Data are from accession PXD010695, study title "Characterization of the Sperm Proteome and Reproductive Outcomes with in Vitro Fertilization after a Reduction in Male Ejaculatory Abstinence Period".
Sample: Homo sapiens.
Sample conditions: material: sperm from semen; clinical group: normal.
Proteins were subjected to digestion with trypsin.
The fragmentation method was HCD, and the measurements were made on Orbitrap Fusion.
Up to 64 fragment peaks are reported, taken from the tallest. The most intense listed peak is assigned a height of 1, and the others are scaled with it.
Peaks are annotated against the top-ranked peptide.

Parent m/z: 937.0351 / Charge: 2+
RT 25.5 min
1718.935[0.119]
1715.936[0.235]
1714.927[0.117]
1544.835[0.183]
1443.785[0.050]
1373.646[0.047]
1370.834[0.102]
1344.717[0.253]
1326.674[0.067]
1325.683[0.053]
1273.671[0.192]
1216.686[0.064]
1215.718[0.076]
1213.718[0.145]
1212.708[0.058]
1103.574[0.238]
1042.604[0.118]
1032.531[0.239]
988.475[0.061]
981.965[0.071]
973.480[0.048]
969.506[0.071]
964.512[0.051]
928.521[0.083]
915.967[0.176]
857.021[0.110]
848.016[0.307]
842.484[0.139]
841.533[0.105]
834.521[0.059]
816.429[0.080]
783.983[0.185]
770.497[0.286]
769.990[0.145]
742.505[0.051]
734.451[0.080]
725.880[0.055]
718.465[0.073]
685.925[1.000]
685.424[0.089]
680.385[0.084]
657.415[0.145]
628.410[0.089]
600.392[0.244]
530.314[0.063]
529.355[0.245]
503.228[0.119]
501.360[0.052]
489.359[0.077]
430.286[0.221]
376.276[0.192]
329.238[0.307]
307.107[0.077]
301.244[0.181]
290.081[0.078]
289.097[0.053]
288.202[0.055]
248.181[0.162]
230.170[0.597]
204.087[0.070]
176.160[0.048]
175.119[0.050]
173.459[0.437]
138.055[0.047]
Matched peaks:
307.11  y2+
503.23  y4+
1032.53  y7+
1103.57  y8+
1273.67  y10+
1344.72  y11+
1443.79  y12+
1544.84  y13+
329.24  b1+
430.29  b2+
529.36  b3+
600.39  b4+
657.42  b5+
770.50  b6+
841.53  b7+
628.41  b9++
1370.83  b10+
685.93  b10++
734.45  b11++
783.98  b12++
848.02  b13++
289.10  y2-H2O+
290.08  y2-NH3+
301.24  a1+
501.36  a3+
742.51  a6+
928.52  precursor-NH3++
530.31  GK(+229.16)D internal
230.17  intact tag
Interpretation: (+229.16)-VTVAGLAGK(+229.16)DPVQC(+57.02)
Match probability: 99%
Modified residues: a TMT 6/10/11-plex tag on the N-terminus, a TMT 6/10/11-plex tag on K9 and carbamidomethylation on C14; Elemental formula: C76[13C]8H143N19[15N]2O24S; Share of listed intensity explained: 62%; Backbone bonds with an ion: 12 of 13; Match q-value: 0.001; Taxon: Homo sapiens; Peptide ends: one end was not made by the enzyme